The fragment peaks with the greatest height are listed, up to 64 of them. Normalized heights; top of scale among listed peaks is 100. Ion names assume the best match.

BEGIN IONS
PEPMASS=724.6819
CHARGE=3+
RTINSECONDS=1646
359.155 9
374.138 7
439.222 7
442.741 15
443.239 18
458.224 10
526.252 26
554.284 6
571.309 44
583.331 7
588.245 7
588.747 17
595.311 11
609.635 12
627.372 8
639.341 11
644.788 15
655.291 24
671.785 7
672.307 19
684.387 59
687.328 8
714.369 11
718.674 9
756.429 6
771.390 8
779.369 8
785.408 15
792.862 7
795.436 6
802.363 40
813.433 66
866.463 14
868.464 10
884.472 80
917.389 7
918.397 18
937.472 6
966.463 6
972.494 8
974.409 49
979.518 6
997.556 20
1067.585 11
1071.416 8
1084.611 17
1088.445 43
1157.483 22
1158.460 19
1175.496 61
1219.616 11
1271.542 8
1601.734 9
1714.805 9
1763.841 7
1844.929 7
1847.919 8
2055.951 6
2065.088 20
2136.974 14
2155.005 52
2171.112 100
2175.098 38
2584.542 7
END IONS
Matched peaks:
439.222,y_3
526.252,y_4
655.291,y_5
802.363,y_6
917.389,y_7
974.409,y_8
1088.445,y_9
1175.496,y_10
588.245,y_10^2
644.788,y_11^2
1601.734,y_14
1714.805,y_15
458.224,b_4
571.309,b_5
684.387,b_6
813.433,b_7
884.472,b_8
997.556,b_9
1071.416,y_9-NH3
1157.483,y_10-H2O
1158.460,y_10-NH3
1271.542,y_11-NH3
671.785,y_12-NH3^2
792.862,y_14-NH3^2
2055.951,y_18-NH3
554.284,b_5-NH3
866.463,b_8-H2O
718.674,p-H2O^3
359.155,int TEQ
Top candidate: VTEQLIEAISNGDFESYT[Formyl]K
Confidence: leaning
Other candidates: VTEQLIEAISNGDFES[Formyl]YTK (doubtful)
These differ only in where the modification sits.
Organism: Mus musculus
Precursor neutral mass: 2171.024 Da

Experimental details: The sample was prepared from Mus musculus. Experimental condition: extract: BONCAT-labelled protein enrichment (DBCO beads). Enzymatic digestion was performed using trypsin. Measurements were performed with timsTOF Pro as the instrument.